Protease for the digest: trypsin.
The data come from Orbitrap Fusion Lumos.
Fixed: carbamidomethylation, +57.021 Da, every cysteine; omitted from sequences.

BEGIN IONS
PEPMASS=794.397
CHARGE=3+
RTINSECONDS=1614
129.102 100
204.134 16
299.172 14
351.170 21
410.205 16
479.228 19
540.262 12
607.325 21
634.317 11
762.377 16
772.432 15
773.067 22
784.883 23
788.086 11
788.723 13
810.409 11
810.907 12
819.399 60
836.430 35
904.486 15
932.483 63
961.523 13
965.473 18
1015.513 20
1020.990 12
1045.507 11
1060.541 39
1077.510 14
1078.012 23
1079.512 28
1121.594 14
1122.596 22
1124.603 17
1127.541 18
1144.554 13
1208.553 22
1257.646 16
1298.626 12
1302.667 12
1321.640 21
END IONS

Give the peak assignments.
y2 +GK 204.134
y3 +M[Oxidation] 351.170
y4 +Q 479.228
y5 +K 607.325
y7 +TQ 836.430
y8 +E 965.473
y9 +N 1079.512
y9(2+) 540.262
y10 +E 1208.553
y11 +L 1321.640
y14(2+) +GIQ 810.409
y18(2+) 1077.510
b5 634.317
b6 +Q 762.377
b7 +G 819.399
b7(2+) 410.205
b8 +I 932.483
b9 +Q 1060.541
b11 +LE 1302.667
y1-18 129.102
y7-64 772.432
y9-64 1015.513
y10-64 1144.554
y11-64 1257.646
y18-64(2+) 1045.507
a8 904.486
prec-64(3+) 773.067
prec-17(3+) 788.723
internal QGI 299.172
y14(2+)+i 810.907
y18(2+)+i 1078.012

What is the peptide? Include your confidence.
KVNYEQGIQLENETQKQM[Oxidation]GK (99%)

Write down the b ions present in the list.
b5, b6, b7, b8, b9 and b11.

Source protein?
Uncharacterized protein (CLI71_10695, A0A246ESV2), residues 68 to 87 (shared; other genes: 6).